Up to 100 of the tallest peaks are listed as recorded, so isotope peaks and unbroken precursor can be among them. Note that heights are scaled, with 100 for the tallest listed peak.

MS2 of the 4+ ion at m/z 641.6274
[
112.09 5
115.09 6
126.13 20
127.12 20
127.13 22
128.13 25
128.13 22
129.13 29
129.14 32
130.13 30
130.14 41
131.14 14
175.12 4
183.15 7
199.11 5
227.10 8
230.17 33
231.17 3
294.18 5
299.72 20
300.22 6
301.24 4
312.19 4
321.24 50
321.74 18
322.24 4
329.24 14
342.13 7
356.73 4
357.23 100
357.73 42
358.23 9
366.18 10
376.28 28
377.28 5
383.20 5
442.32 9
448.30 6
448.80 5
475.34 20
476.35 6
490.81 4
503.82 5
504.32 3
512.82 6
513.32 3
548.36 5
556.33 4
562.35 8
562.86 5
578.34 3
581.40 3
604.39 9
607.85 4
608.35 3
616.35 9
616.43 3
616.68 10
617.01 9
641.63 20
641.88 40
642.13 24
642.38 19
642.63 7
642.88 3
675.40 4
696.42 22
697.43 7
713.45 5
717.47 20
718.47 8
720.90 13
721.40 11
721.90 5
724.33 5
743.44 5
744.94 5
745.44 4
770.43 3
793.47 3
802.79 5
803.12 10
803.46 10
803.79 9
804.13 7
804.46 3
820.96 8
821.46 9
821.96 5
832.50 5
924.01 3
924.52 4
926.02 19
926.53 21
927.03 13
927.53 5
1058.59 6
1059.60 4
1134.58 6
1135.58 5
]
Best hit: (tmt)-VIRDPITVPERPEDLEVK(tmt) - 0.99
Modifications: a TMT 6/10/11-plex tag on the N-terminus and a TMT 6/10/11-plex tag on K18; Theoretical neutral mass: 2562.4787 Da; Precursor error: +0.7 ppm; Cleavages seen: 14 of 17; Source protein: Titin (Ttn, A2ASS6); Residues: 18498-18515; Taxon: Mus musculus; Termini: one end was not made by the enzyme; Order taken from the database: P5-I6, P9-E10, P12-E13
Ions assigned: y1 at 376.28, y2 at 475.34, y3 at 604.39, y4 at 717.47, y5 at 832.50, y7 at 1058.59, y8^2+ at 607.85, y10^2+ at 720.90, y11^2+ at 770.43, y12^2+ at 820.96, y14^2+ at 926.02, b1 at 329.24, b2 at 442.32, b3^2+ at 299.72, b4 at 713.45, b4^2+ at 357.23, b7^2+ at 512.82, b8^2+ at 562.35, b10^2+ at 675.40, b14^2+ at 924.01, b14^3+ at 616.35, y3-NH3^2+ at 294.18, b3-NH3 at 581.40, b4-NH3 at 696.42, b5-NH3 at 793.47, b7-H2O^2+ at 503.82, b11-NH3^2+ at 744.94, a1 at 301.24, precursor^4+ at 641.63, int. PE-CO at 199.11, int. PE at 227.10, int. PIT at 312.19, int. PED at 342.13, int. PER at 383.20, int. PERPED at 724.33, imm R-NH3 at 112.09, cleaved tag at 230.17, reporter at 126.13, reporter at 127.12, reporter at 127.13, reporter at 128.13, reporter at 128.13, reporter at 129.13, reporter at 129.14, reporter at 130.13, reporter at 130.14, reporter at 131.14, cleaved tag isotope at 231.17, b3^2+ isotope at 300.22, b4^2+ isotope at 357.73, b4^2+ 2nd isotope at 358.23, y1 isotope at 377.28, y2 isotope at 476.35, b7-H2O^2+ isotope at 504.32, b7^2+ isotope at 513.32, b8^2+ isotope at 562.86, y8^2+ isotope at 608.35, b14^3+ isotope at 616.68, b14^3+ 2nd isotope at 617.01, precursor^4+ isotope at 641.88, precursor^4+ 2nd isotope at 642.13, precursor^4+ 3rd isotope at 642.38, b4-NH3 isotope at 697.43, y4 isotope at 718.47, y10^2+ isotope at 721.40, y10^2+ 2nd isotope at 721.90, b11-NH3^2+ isotope at 745.44, y12^2+ isotope at 821.46, y12^2+ 2nd isotope at 821.96, b14^2+ isotope at 924.52, y14^2+ isotope at 926.53, y14^2+ 2nd isotope at 927.03, y14^2+ 3rd isotope at 927.53, y7 isotope at 1059.60

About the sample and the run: The biological material was derived from Mus musculus. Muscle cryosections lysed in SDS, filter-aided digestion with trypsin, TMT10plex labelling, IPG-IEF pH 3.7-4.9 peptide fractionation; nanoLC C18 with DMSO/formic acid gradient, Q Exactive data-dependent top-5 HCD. Conditions of this sample: strain: C57BL/6 background; material: tibialis anterior muscle; health: mixed: healthy and Duchenne muscular dystrophy models; multiplexed genotypes: wild type, mdx, mdx52 (3 mice each); fraction: IEF fraction 52. Digestion protease: trypsin. Fragment spectra were generated by HCD and measured on Q Exactive.